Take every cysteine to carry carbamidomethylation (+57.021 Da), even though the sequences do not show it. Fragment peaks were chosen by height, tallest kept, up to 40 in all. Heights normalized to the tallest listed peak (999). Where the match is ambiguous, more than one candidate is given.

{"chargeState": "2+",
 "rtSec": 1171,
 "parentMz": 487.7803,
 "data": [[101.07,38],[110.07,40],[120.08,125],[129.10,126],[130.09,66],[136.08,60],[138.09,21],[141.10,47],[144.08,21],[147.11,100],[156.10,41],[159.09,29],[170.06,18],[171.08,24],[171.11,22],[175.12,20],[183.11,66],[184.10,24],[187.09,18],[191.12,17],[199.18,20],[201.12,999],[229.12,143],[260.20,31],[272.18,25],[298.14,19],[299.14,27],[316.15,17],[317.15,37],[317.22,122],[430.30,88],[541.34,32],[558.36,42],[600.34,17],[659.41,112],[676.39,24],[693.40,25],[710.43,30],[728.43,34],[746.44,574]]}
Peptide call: DLSTQIGLK (0.99)
Mods: none | Formula: C42H75N11O15 | Theoretical neutral mass: 973.5444 Da | Precursor error: +1.7 ppm | Share of listed intensity explained: 79% | Bond coverage: 7 of 8 | Protein: Eukaryotic translation initiation factor 3 subunit D (PF3D7_1007900, Q8IJW4) | Organism: Plasmodium falciparum | Residues whose order the peaks leave open: D1-L2
Peaks accounted for: {"101.07": "immonium Q", "129.10": "y1-H2O", "130.09": "y1-NH3", "147.11": "y1", "171.11": "internal IG", "201.12": "a2", "229.12": "b2", "260.20": "y2", "298.14": "b3-H2O", "299.14": "internal STQ-H2O", "316.15": "b3", "317.15": "internal STQ", "317.22": "y3", "430.30": "y4", "541.34": "y5-NH3", "558.36": "y5", "659.41": "y6", "728.43": "y7-H2O", "746.44": "y7"}

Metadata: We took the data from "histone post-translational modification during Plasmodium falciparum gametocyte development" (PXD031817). The sample is from Plasmodium falciparum 3D7. The study characterizes histone post-translational modifications in Plasmodium falciparum gametocytes across development. Histones were extracted from early (day 4, stage II), middle (day 8, stage III-IV) and late (day 12, stage V) gametocytes and analysed by mass spectrometry. Sample details: strain: 3D7; material: gametocytes; extract: acid-extracted histones, in-gel digest. Proteins were proteolysed with trypsin. MS/MS acquired on Q Exactive Plus.